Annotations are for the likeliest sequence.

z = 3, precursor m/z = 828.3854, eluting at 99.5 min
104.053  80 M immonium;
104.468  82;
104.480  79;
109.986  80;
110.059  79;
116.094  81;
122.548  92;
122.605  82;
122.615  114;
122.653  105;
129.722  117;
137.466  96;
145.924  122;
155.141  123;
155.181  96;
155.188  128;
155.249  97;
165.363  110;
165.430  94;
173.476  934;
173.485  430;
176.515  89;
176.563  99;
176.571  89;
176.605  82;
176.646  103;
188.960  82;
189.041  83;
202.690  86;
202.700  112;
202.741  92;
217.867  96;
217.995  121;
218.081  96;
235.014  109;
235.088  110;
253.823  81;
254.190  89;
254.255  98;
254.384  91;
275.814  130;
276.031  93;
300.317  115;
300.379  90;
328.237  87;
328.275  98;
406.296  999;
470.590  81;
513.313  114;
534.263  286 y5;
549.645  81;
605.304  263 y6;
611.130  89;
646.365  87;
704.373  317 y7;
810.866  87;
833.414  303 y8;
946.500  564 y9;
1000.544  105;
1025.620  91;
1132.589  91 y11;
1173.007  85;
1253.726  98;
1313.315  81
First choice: TTEAATAMEEMNASVLEVASNASR 0.90
Formula: C99H167N29O41S2 | Calculated monoisotopic mass: 2482.1316 Da | Share of listed intensity explained: 20% | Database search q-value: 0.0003 | Source protein: Methyl-accepting chemotaxis protein, putative (DVU_2309, Q729P1) | Order not shown by the fragments: T1-A13, S14-V15, S20-R24

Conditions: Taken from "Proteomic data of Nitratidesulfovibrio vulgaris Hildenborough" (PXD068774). The sample is from Nitratidesulfovibrio vulgaris str. Hildenborough. Conditions of this sample: strain: Hildenborough DSM 644; material: whole cell pellet; treatment: no sulfamethoxazole; dose: 0 µM; medium: hydrogen, acetate, sulfate; time: day 31, late stationary phase; extract: tryptic digest of crude extract. Digestion enzyme: trypsin. MS instrument: Orbitrap Fusion | fragmentation: HCD.